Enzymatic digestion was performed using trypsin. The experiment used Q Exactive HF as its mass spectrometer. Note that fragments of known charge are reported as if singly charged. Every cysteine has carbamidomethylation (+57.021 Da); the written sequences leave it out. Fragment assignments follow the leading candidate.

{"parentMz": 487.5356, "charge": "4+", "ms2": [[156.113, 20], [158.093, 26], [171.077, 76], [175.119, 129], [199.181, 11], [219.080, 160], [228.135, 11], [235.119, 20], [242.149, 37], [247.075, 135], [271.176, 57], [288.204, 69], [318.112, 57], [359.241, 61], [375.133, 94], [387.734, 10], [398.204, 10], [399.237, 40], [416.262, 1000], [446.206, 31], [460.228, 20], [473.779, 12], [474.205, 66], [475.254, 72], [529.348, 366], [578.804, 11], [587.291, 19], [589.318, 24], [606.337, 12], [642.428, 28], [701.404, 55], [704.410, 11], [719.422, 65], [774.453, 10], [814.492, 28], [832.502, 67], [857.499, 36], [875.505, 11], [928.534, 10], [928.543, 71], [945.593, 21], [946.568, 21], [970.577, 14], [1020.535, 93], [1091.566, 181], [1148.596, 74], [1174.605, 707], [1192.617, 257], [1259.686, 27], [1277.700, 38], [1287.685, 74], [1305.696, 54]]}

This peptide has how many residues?
The peptide has 19 residues.

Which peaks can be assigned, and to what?
- 158.09: y1-NH3
- 175.12: y1
- 219.08: a2
- 228.14: int. AGV
- 235.12: int. PH
- 242.15: int. IGA
- 247.08: b2
- 271.18: y2-NH3
- 288.20: y2
- 318.11: b3
- 359.24: y3
- 375.13: b4
- 398.20: b12+++
- 399.24: y4-NH3
- 416.26: y4
- 446.21: a5
- 474.21: b5
- 475.25: b9++
- 529.35: y5
- 587.29: b6
- 642.43: y6
- 1020.54: b10
- 1091.57: b11
- 1174.61: b12-H2O
- 1192.62: b12
- 1277.70: a13
- 1287.69: b13-H2O
- 1305.70: b13

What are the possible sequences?
DMAGVLKPHAATLLIGAIR
Confidence in the match: 0.99

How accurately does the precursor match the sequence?
Since the calculated m/z is 487.5357, the error works out to -0.1 ppm.

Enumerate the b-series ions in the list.
b2, b3, b4, b5, b6, b9, b10, b11, b12 and b13.